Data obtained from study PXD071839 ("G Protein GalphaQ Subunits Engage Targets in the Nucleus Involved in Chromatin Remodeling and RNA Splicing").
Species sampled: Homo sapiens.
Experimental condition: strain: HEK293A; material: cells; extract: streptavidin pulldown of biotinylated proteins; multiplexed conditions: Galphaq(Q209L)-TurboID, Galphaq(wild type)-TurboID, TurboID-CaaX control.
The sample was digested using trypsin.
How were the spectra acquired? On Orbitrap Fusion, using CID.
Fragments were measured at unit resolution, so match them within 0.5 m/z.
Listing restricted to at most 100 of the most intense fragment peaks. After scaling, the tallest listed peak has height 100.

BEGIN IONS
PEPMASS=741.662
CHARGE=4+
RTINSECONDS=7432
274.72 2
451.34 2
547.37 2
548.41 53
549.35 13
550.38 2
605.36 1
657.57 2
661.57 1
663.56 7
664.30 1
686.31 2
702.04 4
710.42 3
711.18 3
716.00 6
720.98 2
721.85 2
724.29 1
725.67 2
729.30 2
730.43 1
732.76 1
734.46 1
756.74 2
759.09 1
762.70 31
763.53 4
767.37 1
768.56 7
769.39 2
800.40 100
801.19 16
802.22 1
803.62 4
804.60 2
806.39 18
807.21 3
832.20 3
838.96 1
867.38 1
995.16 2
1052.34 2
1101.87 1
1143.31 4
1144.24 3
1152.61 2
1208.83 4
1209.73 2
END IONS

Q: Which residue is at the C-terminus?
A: That is lysine (K).

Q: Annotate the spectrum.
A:
548.41	y2 +PK[TMTpro]
762.70	y4 +TL
710.42	b7(2+)
803.62	b9(2+) +GE
1052.34	b14(2+)
1208.83	b17(2+) +VTL
806.39	b17(3+)
1143.31	b16-H2O(2+)
549.35	y2+i
763.53	y4+i

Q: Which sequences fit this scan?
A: [TMTpro]-FSM[Oxidation]PGFK[TMTpro]GEGPEVDVTLPK[TMTpro]
Probability correct: 99%

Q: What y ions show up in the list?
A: y2 and y4.